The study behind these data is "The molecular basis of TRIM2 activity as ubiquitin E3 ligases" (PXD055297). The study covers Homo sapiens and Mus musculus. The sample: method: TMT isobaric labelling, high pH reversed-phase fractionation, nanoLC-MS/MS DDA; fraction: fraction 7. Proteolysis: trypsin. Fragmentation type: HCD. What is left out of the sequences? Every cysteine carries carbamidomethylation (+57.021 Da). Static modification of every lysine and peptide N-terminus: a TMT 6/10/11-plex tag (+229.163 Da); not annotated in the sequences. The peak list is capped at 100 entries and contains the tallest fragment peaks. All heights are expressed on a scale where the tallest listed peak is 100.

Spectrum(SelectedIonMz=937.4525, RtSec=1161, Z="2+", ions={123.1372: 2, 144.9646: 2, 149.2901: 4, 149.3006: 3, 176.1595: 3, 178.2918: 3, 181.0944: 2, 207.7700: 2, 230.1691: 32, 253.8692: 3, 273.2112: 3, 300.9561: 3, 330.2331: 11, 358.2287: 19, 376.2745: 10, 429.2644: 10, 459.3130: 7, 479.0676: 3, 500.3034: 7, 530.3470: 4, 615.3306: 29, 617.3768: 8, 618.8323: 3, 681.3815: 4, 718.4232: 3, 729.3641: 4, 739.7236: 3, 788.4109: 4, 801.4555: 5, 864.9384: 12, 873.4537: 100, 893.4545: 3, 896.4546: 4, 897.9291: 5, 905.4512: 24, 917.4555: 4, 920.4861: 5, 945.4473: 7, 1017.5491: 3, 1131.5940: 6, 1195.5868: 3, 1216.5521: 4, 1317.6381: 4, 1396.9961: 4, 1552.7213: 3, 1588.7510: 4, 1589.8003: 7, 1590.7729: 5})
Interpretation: QAADNSEM(ox)TSAM(ox)K
Certainty: 0.99
Precursor error: -3.1 ppm
Share of listed intensity explained: 42%
Bond coverage: 7 of 12
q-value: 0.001
Protein: Transcriptional regulator ATRX (Atrx, Q61687)
Location: 377-389
Precursor neutral mass: 1872.890 Da
Order taken from the database: N5-E7, M8-T9, S10-M12
Ions assigned: 230.17 is whole tag, 330.23 is a1, 358.23 is b1, 376.27 is y1, 429.26 is b2, 459.31 is y2-CH4SO, 500.30 is b3, 530.35 is y3-CH4SO, 615.33 is b4, 681.38 is y4, 905.45 is prec-CH4SO^2+, 917.46 is a7, 945.45 is b7, 1195.59 is y9-CH4SO